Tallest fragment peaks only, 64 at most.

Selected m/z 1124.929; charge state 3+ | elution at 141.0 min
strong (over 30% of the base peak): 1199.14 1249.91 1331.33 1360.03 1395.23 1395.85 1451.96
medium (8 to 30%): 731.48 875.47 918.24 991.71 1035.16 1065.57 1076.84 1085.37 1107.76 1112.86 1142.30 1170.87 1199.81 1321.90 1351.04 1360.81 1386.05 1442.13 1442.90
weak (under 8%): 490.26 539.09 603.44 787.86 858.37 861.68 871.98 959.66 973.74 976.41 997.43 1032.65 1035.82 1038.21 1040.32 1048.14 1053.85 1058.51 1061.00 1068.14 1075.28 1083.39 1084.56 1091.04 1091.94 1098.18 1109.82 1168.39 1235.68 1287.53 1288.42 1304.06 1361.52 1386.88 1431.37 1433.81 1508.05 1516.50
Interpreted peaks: {"490.26": "y2+", "603.44": "y3+", "731.48": "y4+", "973.74": "y6+", "1235.68": "y8+", "861.68": "y10++", "918.24": "y11++", "991.71": "y12++", "1035.16": "y13++", "1084.56": "y14++", "1142.30": "y15++", "1170.87": "y16++", "1199.14": "y17++", "1249.91": "y18++", "1331.33": "y19++", "1360.03": "y20++", "1395.23": "y21++", "1451.96": "y22++", "1516.50": "y23++", "875.47": "b8+", "976.41": "b9+", "1321.90": "b22++", "1386.05": "b23++", "1442.13": "b24++", "858.37": "b8-NH3+", "1351.04": "y20-H2O++ or y20-NH3++"}
Rank 1: VNQELAGYTGGDVSFIK[TMT6plex]EDFELQLNK[TMT6plex]
Match confidence: 0.99
Other contenders: none found
Modified residues: a TMT 6/10/11-plex tag on K17 and a TMT 6/10/11-plex tag on K26
Theoretical neutral mass: 3371.7655 Da
Species: Homo sapiens
Order not fixed by the main ion series: V1-Q3, K17-E18, D19-F20, E21-L22, N25-K26

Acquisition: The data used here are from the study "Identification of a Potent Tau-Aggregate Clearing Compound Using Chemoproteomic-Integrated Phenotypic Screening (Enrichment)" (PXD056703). The sample was obtained from Homo sapiens. Sample details: strain: SH-SY5Y; material: cell lysate; extract: streptavidin enrichment of probe-labelled proteins. Protein cleavage by trypsin. The instrument was Orbitrap Fusion Lumos, and the fragmentation method was CID. Fragment m/z values are accurate only to about 0.5.